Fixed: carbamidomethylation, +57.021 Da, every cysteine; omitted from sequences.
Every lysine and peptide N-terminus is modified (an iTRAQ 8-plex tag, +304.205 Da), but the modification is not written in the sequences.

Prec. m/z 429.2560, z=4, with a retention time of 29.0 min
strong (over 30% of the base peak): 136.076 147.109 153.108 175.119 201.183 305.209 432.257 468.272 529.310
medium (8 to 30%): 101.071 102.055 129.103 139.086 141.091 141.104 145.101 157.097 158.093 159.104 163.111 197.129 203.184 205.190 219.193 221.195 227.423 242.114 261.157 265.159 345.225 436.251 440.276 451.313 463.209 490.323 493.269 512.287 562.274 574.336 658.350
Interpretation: YVGKEPSGLR
Est. probability: 99%
Calculated mass: 1713.0035 Da
Precursor mass error: -5.0 ppm
Matched intensity: 46%
Annotation:
102.06 imm E
129.10 int(VG-28)
136.08 imm Y
157.10 int(VG)
158.09 y1-17
175.12 y1
242.11 int(PSG)
265.16 y5^2+
345.23 y3
432.26 y4
468.27 b1
512.29 y5-17
529.31 y5
574.34 y8^2+
658.35 y6

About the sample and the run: The sample is from Capra hircus. The sample: strain: Anhui white goat; material: ovary; itraq mix: prepubertal and pubertal ovaries. Digest: trypsin. Run on Q Exactive HF.